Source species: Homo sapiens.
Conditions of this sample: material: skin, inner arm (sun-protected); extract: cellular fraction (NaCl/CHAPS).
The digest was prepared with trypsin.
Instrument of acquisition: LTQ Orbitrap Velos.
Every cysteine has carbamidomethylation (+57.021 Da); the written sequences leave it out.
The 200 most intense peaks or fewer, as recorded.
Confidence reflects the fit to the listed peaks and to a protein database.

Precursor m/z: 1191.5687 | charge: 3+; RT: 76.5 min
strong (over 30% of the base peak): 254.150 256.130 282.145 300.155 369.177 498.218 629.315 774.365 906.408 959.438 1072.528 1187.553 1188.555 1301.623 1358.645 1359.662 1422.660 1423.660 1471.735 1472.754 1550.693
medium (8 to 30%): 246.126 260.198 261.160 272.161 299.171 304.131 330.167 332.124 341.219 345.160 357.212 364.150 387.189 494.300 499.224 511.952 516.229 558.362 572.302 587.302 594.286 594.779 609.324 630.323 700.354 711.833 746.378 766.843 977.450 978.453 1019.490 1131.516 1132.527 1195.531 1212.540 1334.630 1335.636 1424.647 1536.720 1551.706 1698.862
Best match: KLDTNSDGQLDFSEFLNLIGGLAM(ox)ACHDSFLK
ID confidence: 99%
Modified residues: oxidation on M24; Molecular formula: C156H242N40O52S2; Calculated mass: 3571.6963 Da; Share of listed intensity explained: 51%; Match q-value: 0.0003; Source protein: Protein S100-A11 (S100A11, P31949); Measured neutral mass: 3571.684 Da
Labelled peaks: 1358.645 y13-CH4SO, 1187.553 b11, 1422.660 y13, 774.365 b7, 1188.555 b11 isotope, 959.438 b9, 1423.660 y13 isotope, 1471.735 y14-CH4SO, 1072.528 b10, 906.408 y7, 1550.693 b14, 1301.623 y12-CH4SO, 978.453 y8 isotope, 977.450 y8, 1698.862 y16-CH4SO, 494.300 y4, 1335.636 b12 isotope, 1551.706 b14 isotope, 746.378 y6, 1019.490 b18++, 299.171 internal-GQL, 766.843 b14-H2O++, 711.833 y13++, 1334.630 b12, 572.302 b5, 1195.531 y10, 609.324 y5, 341.219 internal-LNL, 330.167 b6++, 594.286 b11++, 364.150 internal-FSE, 357.212 b3, 260.198 y2